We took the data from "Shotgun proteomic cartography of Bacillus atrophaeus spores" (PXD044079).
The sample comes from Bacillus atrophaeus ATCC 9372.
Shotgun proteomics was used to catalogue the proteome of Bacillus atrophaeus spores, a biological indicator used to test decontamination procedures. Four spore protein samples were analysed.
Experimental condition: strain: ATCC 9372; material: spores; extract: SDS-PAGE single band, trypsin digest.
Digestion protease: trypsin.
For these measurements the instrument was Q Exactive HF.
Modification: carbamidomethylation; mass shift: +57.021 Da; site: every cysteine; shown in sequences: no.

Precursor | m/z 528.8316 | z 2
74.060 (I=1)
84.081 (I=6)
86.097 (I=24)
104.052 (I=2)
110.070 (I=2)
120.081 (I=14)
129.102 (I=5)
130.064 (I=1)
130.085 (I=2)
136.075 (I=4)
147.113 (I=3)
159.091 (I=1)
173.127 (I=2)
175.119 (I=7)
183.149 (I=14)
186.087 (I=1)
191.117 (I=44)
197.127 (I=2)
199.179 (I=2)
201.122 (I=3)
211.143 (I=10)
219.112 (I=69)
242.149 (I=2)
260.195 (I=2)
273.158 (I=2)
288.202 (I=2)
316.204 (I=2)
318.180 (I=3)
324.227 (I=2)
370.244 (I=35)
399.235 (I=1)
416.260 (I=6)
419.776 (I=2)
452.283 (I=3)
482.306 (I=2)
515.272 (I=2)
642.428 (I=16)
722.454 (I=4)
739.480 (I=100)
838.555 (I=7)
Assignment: AFVPLIQLR (99%)
Molecular formula: C51H85N13O11; Calculated monoisotopic mass: 1055.6492 Da; Precursor error: -0.5 ppm; Share of listed intensity explained: 89%; Precursor neutral mass: 1055.649 Da; Order taken from the database: A1-F2
Peak assignments: 86.097 (L/I immonium), 120.081 (F immonium), 175.119 (y1), 183.149 (internal-PL-28), 191.117 (a2), 197.127 (internal-VP), 211.143 (internal-PL), 219.112 (b2), 242.149 (internal-IQ), 288.202 (y2), 318.180 (b3), 324.227 (internal-PLI), 370.244 (y6^2), 399.235 (y3-17), 416.260 (y3), 419.776 (y7^2), 452.283 (internal-PLIQ), 642.428 (y5), 722.454 (y6-17), 739.480 (y6), 838.555 (y7)